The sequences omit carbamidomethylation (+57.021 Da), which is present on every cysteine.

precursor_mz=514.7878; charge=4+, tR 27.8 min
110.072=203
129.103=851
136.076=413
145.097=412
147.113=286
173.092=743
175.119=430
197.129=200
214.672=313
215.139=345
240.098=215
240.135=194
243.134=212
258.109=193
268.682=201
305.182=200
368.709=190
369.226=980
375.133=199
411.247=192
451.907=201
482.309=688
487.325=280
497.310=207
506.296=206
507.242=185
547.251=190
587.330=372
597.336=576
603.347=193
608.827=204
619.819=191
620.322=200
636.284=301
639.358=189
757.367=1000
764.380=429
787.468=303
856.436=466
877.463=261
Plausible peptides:
#1 KQKPVLEEQVIKESDASK - fairly high, 90%
Modifications: none
Error: +0.4 ppm
Intensity explained: 25%
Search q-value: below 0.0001
From protein: Kinectin (KTN1, Q86UP2)
Peak assignments: 147.113 (y1); 305.182 (y3); 507.242 (y5); 636.284 (y6); 764.380 (y7); 877.463 (y8); 482.309 (b4); 129.103 (y1-H2O); 240.135 (b2-NH3)

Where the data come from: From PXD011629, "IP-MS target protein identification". Antibody cross-linked to CNBr-activated Sepharose 4B, pull-down from membrane or nuclear extracts; target band excised from Coomassie-stained SDS-PAGE, in-gel digested; LC-MS/MS on Q Exactive or LTQ Orbitrap Velos. The sample: material: SDS-PAGE gel band of immunoprecipitate; treatment: immunoprecipitation with monoclonal antibody; extract: antibody pull-down, in-gel digest. The protease used was trypsin. Fragmentation | HCD.